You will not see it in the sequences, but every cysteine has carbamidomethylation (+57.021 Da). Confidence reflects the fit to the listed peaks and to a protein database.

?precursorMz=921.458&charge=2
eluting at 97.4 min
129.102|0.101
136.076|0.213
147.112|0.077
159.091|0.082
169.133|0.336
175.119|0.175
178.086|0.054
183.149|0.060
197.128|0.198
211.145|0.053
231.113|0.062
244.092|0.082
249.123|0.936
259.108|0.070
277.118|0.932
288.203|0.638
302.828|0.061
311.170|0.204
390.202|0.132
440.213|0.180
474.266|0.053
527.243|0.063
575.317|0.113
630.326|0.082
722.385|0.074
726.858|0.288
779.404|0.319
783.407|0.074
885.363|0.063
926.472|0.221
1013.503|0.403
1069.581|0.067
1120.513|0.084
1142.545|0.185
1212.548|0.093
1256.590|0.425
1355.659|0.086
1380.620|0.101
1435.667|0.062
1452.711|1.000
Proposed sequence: (ac)-AYLPVNESFGFTADLR
ID confidence: leaning, 80%
Other contenders: none found
Measured neutral mass: 1840.901 Da
Peaks accounted for:
129.102|0.101 = n/a
136.076|0.213 = imm Y
147.112|0.077 = n/a
159.091|0.082 = n/a
169.133|0.336 = internal-PV-CO
175.119|0.175 = y1
178.086|0.054 = n/a
183.149|0.060 = internal-LP-CO
197.128|0.198 = internal-PV
211.145|0.053 = internal-LP
231.113|0.062 = n/a
244.092|0.082 = internal-NE
249.123|0.936 = a2
259.108|0.070 = b2-H2O
277.118|0.932 = b2
288.203|0.638 = y2
302.828|0.061 = n/a
311.170|0.204 = internal-PVN
390.202|0.132 = b3
440.213|0.180 = internal-PVNE
474.266|0.053 = y4
527.243|0.063 = internal-PVNES
575.317|0.113 = y5
630.326|0.082 = n/a
722.385|0.074 = y6
726.858|0.288 = y13²⁺
779.404|0.319 = y7
783.407|0.074 = y14²⁺
885.363|0.063 = n/a
926.472|0.221 = y8
1013.503|0.403 = y9
1069.581|0.067 = n/a
1120.513|0.084 = n/a
1142.545|0.185 = y10
1212.548|0.093 = n/a
1256.590|0.425 = y11
1355.659|0.086 = y12
1380.620|0.101 = n/a
1435.667|0.062 = n/a
1452.711|1.000 = y13

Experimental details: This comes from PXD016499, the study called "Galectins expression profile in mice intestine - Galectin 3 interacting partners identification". The sample derives from Mus musculus. Sample details: strain: C57BL/6; material: jejunum enterocytes. The protease here was trypsin. Fragment ions were generated by HCD.